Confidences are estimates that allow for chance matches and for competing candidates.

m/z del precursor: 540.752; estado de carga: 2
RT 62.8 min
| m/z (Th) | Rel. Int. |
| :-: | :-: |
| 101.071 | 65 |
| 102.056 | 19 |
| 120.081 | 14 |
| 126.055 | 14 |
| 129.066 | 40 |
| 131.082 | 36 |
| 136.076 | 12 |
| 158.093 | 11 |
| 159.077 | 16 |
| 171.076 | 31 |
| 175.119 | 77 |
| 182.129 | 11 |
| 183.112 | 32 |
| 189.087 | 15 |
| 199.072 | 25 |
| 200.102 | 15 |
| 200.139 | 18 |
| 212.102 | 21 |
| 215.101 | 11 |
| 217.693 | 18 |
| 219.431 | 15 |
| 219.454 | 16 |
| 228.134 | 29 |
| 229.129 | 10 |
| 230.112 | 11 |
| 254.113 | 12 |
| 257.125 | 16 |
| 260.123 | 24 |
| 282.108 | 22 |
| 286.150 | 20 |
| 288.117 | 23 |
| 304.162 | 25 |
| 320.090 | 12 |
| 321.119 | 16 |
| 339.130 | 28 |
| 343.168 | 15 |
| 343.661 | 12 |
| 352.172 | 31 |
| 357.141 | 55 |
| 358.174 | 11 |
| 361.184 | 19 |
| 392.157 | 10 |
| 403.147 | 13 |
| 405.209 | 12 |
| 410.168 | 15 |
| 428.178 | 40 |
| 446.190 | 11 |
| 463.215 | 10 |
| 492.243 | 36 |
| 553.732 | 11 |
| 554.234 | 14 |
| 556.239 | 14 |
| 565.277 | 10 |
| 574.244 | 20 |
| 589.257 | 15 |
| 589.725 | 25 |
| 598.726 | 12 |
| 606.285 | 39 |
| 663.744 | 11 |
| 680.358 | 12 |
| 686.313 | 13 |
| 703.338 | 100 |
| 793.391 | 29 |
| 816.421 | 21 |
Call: [Carbamidomethyl]-TEDLFENR (0.60) or TE[Carbamidomethyl]DLFENR (0.25) or other (0.15)
Localization is not certain.
Protein match: La-related protein 4B (LARP4B, Q92615) | Observed mass: 1079.489 Da
Annotated peaks (first sequence): immonium E at 102.06, immonium F at 120.08, a1 at 131.08, y1-NH3 at 158.09, b1 at 159.08, y1 at 175.12, a2 at 260.12, b2 at 288.12, b3 at 403.15, y4 at 565.28, y6 at 793.39

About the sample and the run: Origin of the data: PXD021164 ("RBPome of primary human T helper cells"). Taxonomy: Homo sapiens. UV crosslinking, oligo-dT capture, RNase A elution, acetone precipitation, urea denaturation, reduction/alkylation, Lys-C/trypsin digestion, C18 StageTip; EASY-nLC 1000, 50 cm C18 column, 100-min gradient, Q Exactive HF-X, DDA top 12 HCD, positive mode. Digestion enzyme: trypsin. Peptides were fragmented with HCD.